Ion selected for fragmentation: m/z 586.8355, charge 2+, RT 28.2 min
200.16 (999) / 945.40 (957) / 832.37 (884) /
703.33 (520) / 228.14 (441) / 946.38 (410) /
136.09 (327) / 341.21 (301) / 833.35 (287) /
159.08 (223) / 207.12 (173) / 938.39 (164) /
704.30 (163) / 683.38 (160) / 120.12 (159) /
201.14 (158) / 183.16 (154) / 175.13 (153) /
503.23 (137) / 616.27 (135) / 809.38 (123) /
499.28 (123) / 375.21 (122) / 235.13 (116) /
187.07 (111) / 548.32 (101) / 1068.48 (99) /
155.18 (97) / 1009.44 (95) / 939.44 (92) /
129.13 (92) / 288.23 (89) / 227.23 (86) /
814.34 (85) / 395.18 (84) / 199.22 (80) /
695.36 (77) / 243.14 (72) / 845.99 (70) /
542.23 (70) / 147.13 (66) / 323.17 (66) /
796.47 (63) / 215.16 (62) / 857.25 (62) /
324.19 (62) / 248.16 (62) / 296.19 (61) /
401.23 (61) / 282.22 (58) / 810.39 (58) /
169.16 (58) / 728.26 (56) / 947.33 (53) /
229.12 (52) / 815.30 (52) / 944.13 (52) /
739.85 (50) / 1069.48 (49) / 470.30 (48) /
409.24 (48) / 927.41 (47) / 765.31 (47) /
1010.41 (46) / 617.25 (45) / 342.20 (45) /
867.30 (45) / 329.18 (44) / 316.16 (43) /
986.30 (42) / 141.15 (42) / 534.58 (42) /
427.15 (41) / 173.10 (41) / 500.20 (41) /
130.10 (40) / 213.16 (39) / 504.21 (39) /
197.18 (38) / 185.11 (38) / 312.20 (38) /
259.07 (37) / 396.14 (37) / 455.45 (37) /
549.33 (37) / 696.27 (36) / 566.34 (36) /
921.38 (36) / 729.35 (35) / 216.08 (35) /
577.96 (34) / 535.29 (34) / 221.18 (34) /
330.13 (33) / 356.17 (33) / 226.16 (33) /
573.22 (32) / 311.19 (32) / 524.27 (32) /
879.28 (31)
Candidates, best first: {"NLLESLQSLR": "99%"}
Modifications: none; Formula: C50H89N15O17; Error: +0.3 ppm; Bond coverage: 8 of 9; Source protein: Protein asunder (Asun, Q9VEX5); Protein's organism: Drosophila melanogaster; Measured neutral mass: 1171.656 Da; Order taken from the database: N1-L2
Labelled peaks:
mz,ion
200.16,a2
945.40,y8
832.37,y7
703.33,y6
228.14,b2
946.38,y8 13C
341.21,b3
833.35,y7 13C
704.30,y6 13C
175.13,y1
503.23,y4
616.27,y5
375.21,y3
288.23,y2
814.34,y7-H2O
323.17,b3-H2O
470.30,b4
927.41,y8-H2O
617.25,y5 13C
504.21,y4 13C

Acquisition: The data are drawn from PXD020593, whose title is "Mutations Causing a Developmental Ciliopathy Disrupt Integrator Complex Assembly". Species listed for the study: Drosophila melanogaster and Homo sapiens. The sample: strain: S2. Proteins were cut into peptides with trypsin. Instrument used: Orbitrap Fusion. MS2 resolution: low (0.5 m/z tolerance).